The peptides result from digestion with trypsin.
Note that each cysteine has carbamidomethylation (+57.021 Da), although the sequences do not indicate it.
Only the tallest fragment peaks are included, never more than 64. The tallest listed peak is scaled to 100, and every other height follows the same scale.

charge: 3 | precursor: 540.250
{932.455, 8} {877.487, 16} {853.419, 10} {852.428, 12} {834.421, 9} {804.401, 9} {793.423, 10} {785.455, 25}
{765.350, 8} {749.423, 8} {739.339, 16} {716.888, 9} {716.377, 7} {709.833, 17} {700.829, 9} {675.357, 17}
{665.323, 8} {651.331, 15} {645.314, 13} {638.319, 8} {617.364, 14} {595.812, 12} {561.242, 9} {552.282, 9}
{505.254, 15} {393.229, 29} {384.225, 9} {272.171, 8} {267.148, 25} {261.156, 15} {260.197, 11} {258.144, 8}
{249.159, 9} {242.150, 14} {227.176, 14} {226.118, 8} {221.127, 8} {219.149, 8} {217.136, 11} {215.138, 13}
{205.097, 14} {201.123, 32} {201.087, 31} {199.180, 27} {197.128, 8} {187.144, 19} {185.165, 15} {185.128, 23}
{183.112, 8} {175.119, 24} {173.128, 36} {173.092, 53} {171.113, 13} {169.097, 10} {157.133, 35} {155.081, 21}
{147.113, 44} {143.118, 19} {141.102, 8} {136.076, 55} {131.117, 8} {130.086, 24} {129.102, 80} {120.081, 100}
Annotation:
m/z 120.08: imm. F
m/z 129.10: y1-H2O
m/z 130.09: y1-NH3
m/z 136.08: imm. Y
m/z 147.11: y1
m/z 173.09: a2
m/z 201.09: b2
m/z 261.16: y2
m/z 552.28: y8²⁺
m/z 645.31: y10²⁺
m/z 665.32: y5
m/z 700.83: y11-H2O²⁺
m/z 709.83: y11²⁺
m/z 765.35: y12-H2O²⁺
m/z 793.42: y6
Leading candidate: AEEADFYKQFENK - 0.99
Share of listed intensity explained: 40% | Cleavages seen: 7 of 12 | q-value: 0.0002 | Order taken from the database: A1-E2, A4-D5, F6-Y7, Q9-E11